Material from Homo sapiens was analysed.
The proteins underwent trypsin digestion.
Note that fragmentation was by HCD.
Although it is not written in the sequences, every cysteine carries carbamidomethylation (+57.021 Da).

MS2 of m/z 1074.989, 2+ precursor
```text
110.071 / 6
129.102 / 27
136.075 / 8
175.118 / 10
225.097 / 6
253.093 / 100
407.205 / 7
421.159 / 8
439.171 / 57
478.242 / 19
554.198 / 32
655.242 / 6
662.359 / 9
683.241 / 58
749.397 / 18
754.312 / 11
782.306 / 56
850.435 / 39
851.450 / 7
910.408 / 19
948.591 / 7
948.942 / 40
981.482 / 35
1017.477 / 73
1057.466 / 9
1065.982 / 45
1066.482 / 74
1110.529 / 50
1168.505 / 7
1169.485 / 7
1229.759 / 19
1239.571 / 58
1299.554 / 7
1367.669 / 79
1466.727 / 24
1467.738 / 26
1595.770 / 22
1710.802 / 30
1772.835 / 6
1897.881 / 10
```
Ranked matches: {"DHWDEVKEEMTSALATMR": 0.99}
PTMs: none
Chemical formula: C90H141N25O32S2
Calculated monoisotopic mass: 2147.9616 Da
Cleavages seen: 15 of 17
Stretches of unproven order: A13-L14, T16-M17
Ion assignments: 110.071 is imm(H), 175.118 is y1, 225.097 is a2, 253.093 is b2, 407.205 is y3, 421.159 is b3-18, 439.171 is b3, 478.242 is y4, 554.198 is b4, 655.242 is a5, 662.359 is y6, 683.241 is b5, 749.397 is y7, 754.312 is a6, 782.306 is b6, 850.435 is y8, 910.408 is b7, 948.942 is y16(2+), 981.482 is y9, 1017.477 is y17(2+), 1065.982 is precursor-18(2+), 1066.482 is precursor-17(2+), 1110.529 is y10, 1168.505 is b9, 1239.571 is y11, 1367.669 is y12, 1466.727 is y13, 1467.738 is y13 13C, 1595.770 is y14, 1710.802 is y15